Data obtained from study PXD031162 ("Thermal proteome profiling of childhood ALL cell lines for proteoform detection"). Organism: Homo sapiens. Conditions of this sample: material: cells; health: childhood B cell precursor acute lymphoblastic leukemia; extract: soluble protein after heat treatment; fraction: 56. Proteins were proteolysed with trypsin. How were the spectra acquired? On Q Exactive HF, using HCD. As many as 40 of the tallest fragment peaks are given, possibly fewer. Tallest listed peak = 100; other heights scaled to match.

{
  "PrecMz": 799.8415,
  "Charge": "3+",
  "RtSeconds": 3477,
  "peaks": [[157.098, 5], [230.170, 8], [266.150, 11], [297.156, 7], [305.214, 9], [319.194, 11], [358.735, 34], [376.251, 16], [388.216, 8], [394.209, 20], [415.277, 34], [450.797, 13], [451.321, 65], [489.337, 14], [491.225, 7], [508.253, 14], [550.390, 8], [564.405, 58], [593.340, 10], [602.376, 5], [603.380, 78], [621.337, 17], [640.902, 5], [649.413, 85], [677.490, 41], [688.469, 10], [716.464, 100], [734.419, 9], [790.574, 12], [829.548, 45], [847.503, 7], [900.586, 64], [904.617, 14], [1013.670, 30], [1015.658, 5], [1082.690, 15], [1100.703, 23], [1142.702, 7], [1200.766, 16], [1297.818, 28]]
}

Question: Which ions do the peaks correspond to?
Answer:
m/z 266.15: internal PPA
m/z 297.16: internal PAQ
m/z 305.21: tag ion
m/z 376.25: b1
m/z 394.21: internal PPAQ
m/z 451.32: y1
m/z 489.34: b2
m/z 508.25: internal PPAQN
m/z 564.41: y2
m/z 603.38: b3
m/z 621.34: internal PPAQNL
m/z 640.90: y9-NH3²⁺
m/z 649.41: y9²⁺
m/z 677.49: y3
m/z 688.47: a4
m/z 716.46: b4
m/z 790.57: y4
m/z 829.55: b5
m/z 900.59: b6
m/z 904.62: y5
m/z 1013.67: b7
m/z 1015.66: y6-NH3
m/z 1082.69: b8-H2O
m/z 1100.70: b8
m/z 1200.77: y8
m/z 1297.82: y9

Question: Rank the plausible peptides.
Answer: (+304.21)-ALNILALSPPAQNLLLK(+304.21)
Conf.: 0.99
Also possible: none